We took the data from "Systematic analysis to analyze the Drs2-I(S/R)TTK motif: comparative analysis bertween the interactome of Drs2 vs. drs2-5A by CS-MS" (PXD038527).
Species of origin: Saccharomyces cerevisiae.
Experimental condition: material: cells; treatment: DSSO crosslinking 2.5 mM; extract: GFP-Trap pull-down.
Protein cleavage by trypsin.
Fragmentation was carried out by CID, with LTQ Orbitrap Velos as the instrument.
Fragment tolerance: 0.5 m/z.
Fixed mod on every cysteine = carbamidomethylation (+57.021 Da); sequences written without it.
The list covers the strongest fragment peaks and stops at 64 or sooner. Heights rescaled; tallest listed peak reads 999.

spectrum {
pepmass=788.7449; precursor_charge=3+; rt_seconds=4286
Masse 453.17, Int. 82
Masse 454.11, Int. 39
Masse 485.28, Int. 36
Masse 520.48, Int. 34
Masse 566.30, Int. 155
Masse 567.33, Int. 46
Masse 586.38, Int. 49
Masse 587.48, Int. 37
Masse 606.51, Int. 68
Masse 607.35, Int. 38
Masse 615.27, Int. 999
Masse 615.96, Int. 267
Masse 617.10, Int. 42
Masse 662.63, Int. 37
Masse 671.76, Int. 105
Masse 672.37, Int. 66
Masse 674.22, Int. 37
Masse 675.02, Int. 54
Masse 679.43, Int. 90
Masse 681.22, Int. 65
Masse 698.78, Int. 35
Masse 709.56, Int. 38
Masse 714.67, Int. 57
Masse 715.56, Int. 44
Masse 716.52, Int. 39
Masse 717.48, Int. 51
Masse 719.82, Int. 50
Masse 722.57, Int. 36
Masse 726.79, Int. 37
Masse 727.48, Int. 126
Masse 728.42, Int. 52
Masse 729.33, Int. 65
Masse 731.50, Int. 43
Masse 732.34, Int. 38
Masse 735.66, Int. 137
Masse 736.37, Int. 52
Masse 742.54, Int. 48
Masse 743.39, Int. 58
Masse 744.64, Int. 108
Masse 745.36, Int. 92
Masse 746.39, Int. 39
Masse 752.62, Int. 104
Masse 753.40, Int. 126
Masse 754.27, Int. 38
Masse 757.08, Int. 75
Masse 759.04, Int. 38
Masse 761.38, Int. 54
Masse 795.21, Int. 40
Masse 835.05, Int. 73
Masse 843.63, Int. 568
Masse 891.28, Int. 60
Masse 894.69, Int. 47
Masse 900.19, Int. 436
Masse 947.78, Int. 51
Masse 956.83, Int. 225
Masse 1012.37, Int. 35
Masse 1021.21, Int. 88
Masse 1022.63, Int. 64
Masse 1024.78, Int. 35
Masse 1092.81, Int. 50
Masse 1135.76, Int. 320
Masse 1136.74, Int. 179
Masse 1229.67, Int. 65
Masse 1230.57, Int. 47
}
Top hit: (pyro)-QLVEILSQQLPPEDVNFFHK
Certainty: good, 90%
Modified residues: cyclisation to pyroglutamate on the N-terminus | Formula: C110H166N26O32 | Precursor mass error: -1.4 ppm | Matched intensity: 56% | Bonds covered: 7 of 19 | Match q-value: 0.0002 | Source protein: Vacuolar protein sorting-associated protein 45 (VPS45, P38932) | Observed mass: 2363.213 Da
Annotation:
* 453.17 = b4
* 566.30 = b5
* 567.33 = b5 iso1
* 615.27 = y10^2
* 671.76 = y11^2
* 679.43 = b6
* 735.66 = y12^2
* 843.63 = y14^2
* 900.19 = y15^2
* 956.83 = y16^2
* 1021.21 = y17^2
* 1022.63 = b9
* 1135.76 = b10
* 1136.74 = b10 iso1
* 1229.67 = y10
* 1230.57 = y10 iso1